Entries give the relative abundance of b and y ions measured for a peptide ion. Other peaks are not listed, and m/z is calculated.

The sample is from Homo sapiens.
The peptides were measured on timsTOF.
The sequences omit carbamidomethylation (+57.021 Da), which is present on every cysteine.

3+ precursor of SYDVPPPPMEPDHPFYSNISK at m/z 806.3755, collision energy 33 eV
251.103	6	b2
347.229	2	y3
366.130	53	b3
461.272	1	y4
465.198	31	b4
478.248	4	y8^2
546.777	1	y9^2
548.304	2	y5
562.251	8	b5
604.291	2	y10^2
652.817	4	y11^2
659.304	3	b6
711.367	2	y6
756.356	1	b7
831.385	1	y14^2
853.409	3	b8
858.436	1	y7
879.911	7	y15^2
928.438	14	y16^2
955.488	3	y8
976.964	100	y17^2
978.927	1	b17^2
984.450	1	b9
1026.498	3	y18^2
1084.012	4	y19^2
1092.547	1	y9
1113.492	1	b10
1304.627	1	y11
1325.572	2	b12

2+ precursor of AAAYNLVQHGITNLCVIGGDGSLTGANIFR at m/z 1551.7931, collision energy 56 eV
322.187	63	y2
604.309	100	b6
778.421	86	y7
831.436	40	b8
1025.516	27	b10
1035.558	81	y10

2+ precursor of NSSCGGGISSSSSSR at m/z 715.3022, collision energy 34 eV
202.082	39	b2
349.183	60	y3
436.215	48	y4
449.145	56	b4
506.166	55	b5
523.247	31	y5
563.188	35	b6
610.279	59	y6
620.209	15	b7
697.311	100	y7
733.293	24	b8
810.395	50	y8
820.325	26	b9
867.417	70	y9
924.438	24	y10
981.460	50	y11
1141.490	37	y12
1228.522	23	y13
1255.485	17	b14

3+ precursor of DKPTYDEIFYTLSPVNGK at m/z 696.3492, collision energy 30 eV
244.129	12	b2
318.177	27	y3
481.727	61	b8^2
489.766	36	y9^2
514.298	100	y5
555.261	46	b9^2
563.301	33	y10^2
601.330	60	y6
636.793	44	b10^2
687.317	43	b11^2
714.414	75	y7
720.320	38	b6
815.462	32	y8
849.362	77	b7
873.933	39	y15^2
942.457	31	b16^2
962.447	42	b8
978.525	41	y9
1109.515	35	b9
1272.578	43	b10
1373.626	17	b11

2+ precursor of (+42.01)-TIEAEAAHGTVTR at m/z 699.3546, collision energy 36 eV
257.150	54	b2
375.235	55	y3
386.192	35	b3
457.229	42	b4
476.283	38	y4
533.304	35	y5
586.272	33	b5
657.309	19	b6
670.363	39	y6
728.346	53	b7
741.400	46	y7
812.437	100	y8
865.405	26	b8
922.427	32	b9
941.480	59	y9
1012.517	25	y10
1141.560	37	y11
1223.590	16	b12

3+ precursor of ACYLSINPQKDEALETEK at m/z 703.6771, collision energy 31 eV
232.075	22	b2
276.155	47	y2
377.203	42	y3
395.138	19	b3
506.246	43	y4
508.222	55	b4
531.769	28	y9^2
595.254	66	b5
644.325	44	y11^2
690.367	23	y6
701.346	58	y12^2
710.332	39	b12^2
757.888	67	y13^2
801.404	85	y14^2
802.393	36	b14^2
819.409	59	y7
822.381	27	b7
857.947	73	y15^2
934.436	25	y8
939.478	100	y16^2
1019.494	41	y17^2
1190.590	42	y10
1287.643	33	y11

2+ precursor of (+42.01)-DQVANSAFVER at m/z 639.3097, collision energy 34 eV
286.103	14	b2
304.162	25	y2
385.172	19	b3
403.230	21	y3
456.209	9	b4
550.298	23	y4
570.252	13	b5
621.336	34	y5
657.284	23	b6
708.367	38	y6
822.410	52	y7
875.389	10	b8
893.448	100	y8
992.516	63	y9

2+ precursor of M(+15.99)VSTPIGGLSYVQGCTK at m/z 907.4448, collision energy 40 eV
435.191	69	b4
465.213	43	y4
645.328	66	b6
692.340	100	y6
702.349	49	b7
855.403	26	y7
872.455	24	b9
942.435	32	y8
1112.541	59	y10
1169.562	42	y11
1282.646	56	y12
1379.699	38	y13

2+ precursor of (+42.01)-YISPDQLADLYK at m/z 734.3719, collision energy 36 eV
310.176	4	y2
319.165	43	b2
406.197	26	b3
423.260	10	y3
538.287	24	y4
609.324	20	y5
618.277	6	b5
722.408	15	y6
850.467	9	y7
859.420	8	b7
965.494	12	y8
1045.484	10	b9
1062.547	100	y9
1149.579	53	y10
1262.663	7	y11

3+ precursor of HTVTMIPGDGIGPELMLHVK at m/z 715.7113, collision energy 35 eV
239.114	30	b2
246.181	26	y2
338.182	24	b3
342.181	34	b6^2
370.728	32	y6^2
383.240	22	y3
419.218	19	b8^2
439.230	36	b4
483.776	78	y8^2
496.324	26	y4
505.242	38	b10^2
512.286	44	y9^2
561.784	32	b11^2
568.828	27	y10^2
570.270	49	b5
597.339	36	y11^2
627.365	24	y5
654.853	34	y12^2
683.354	70	b6
683.363	53	y13^2
703.343	8	b14^2
731.890	62	y14^2
740.449	47	y6
780.407	15	b7
788.432	13	y15^2
837.429	20	b8
869.491	16	y7
950.476	21	b18^2
952.456	8	b9
966.544	31	y8
1000.011	35	b19^2
1009.477	31	b10
1023.566	100	y9
1122.561	23	b11
1136.650	18	y10
1179.583	15	b12
1193.671	12	y11
1308.698	10	y12
1365.719	16	y13
1405.678	27	b14
1462.772	15	y14